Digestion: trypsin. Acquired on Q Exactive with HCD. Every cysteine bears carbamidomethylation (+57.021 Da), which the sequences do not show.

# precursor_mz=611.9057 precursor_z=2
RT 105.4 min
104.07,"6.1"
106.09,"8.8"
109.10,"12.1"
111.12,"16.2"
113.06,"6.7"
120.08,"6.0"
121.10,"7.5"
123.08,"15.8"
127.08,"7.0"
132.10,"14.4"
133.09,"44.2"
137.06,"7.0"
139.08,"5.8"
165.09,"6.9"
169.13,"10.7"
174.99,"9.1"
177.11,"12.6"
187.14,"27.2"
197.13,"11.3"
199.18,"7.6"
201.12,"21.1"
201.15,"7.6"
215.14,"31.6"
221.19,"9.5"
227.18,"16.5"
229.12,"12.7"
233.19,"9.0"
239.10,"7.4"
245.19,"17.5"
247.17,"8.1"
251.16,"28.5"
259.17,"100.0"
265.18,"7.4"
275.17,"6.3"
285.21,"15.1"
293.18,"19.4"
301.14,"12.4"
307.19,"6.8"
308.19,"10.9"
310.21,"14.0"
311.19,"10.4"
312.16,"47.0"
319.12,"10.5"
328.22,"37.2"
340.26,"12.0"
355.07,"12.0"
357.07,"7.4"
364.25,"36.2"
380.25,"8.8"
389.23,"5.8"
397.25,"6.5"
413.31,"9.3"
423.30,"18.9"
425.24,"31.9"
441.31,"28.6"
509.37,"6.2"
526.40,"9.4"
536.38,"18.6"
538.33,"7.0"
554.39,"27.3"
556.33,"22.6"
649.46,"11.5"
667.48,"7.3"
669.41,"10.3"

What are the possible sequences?
1. TLLLLLPVDLL [confident, 99%]

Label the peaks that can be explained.
312.16 (internal PVD), 328.22 (b3+), 425.24 (internal LPVD), 215.14 (b2+), 441.31 (b4+), 554.39 (b5+), 187.14 (a2+), 556.33 (y5+), 423.30 (b4-H2O+), 536.38 (b5-H2O+), 245.19 (y2+), 227.18 (y2-H2O+), 132.10 (y1+), 310.21 (b3-H2O+), 340.26 (internal LLL), 649.46 (b6-H2O+), 197.13 (b2-H2O+), 669.41 (y6+), 526.40 (a5+), 413.31 (a4+), 667.48 (b6+), 538.33 (y5-H2O+)

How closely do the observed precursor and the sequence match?
Referenced to the computed m/z of 611.9047, the error is +1.7 ppm.

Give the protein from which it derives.
DnaJ homologue subfamily C GRV2/DNAJC13 N-terminal domain-containing protein (AXG93_857s1430, A0A176WCD4), residues 1885 to 1895; it is shared, with other genes numbering 1.